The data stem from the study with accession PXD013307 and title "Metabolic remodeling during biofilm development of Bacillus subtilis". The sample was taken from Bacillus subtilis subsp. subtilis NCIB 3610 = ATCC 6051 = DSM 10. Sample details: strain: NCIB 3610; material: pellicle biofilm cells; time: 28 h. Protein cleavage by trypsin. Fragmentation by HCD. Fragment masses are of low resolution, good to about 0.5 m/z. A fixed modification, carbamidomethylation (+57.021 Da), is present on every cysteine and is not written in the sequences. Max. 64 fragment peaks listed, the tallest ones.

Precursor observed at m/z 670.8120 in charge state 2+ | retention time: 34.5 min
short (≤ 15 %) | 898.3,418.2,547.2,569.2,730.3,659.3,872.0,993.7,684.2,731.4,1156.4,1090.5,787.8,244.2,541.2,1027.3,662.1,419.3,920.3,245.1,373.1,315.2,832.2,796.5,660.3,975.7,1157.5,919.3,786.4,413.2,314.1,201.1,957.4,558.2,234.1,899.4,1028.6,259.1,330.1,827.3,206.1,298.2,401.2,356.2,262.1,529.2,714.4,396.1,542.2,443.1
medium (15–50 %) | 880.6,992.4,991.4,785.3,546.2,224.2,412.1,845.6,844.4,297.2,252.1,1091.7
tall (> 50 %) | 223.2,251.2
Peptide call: LAEELTDCSFR, probability 90%
Mods: only the fixed ones
Formula: C56H89N15O21S
Monoisotopic mass: 1339.6078 Da
Error: +1.2 ppm
Intensity explained: 13%
Bond coverage: 6 of 10
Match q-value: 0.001
Protein match: Uncharacterized EAL-domain containing protein YkuI (ykuI, O35014)
Location: 301-311
Organism: Bacillus subtilis
Precursor neutral mass: 1339.609 Da
Interpreted peaks:
314.1  b3
443.1  b4
569.2  y4
684.2  y5
785.3  y6
786.4  y6 isotope
898.3  y7
899.4  y7 isotope
1027.3  y8
1156.4  y9
1157.5  y9 isotope